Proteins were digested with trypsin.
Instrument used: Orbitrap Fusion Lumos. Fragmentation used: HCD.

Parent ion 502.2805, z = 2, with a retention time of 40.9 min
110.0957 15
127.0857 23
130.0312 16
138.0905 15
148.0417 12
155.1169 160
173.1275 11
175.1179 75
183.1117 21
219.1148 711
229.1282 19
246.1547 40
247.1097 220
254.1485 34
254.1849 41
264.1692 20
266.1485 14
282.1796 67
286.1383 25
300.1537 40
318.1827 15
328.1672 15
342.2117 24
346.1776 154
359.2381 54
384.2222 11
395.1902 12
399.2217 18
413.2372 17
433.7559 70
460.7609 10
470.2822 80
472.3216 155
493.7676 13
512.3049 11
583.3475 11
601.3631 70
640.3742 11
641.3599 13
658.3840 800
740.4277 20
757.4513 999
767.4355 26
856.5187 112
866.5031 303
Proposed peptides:
  M(ox)VVGELLAR: 99%
PTMs: oxidation on M1 | Error: -6.7 ppm | Intensity explained: 83% | Precursor neutral mass: 1002.546 Da | Order taken from the database: none
Marked peaks:
- 175.12: y1
- 183.11: b2-CH4SO
- 219.11: a2
- 229.13: y2-NH3
- 246.15: y2
- 247.11: b2
- 282.18: b3-CH4SO
- 286.14: internal-VGE
- 300.15: internal-GEL
- 318.18: a3
- 328.17: b3-H2O
- 342.21: y3-NH3
- 346.18: b3
- 359.24: y3
- 399.22: internal-VGEL
- 413.24: internal-GELL
- 470.28: precursor-CH4SO^2+
- 472.32: y4
- 493.77: precursor-NH3^2+
- 583.35: y5-H2O
- 601.36: y5
- 640.37: y6-H2O
- 641.36: y6-NH3
- 658.38: y6
- 740.43: y7-NH3
- 757.45: y7
- 856.52: y8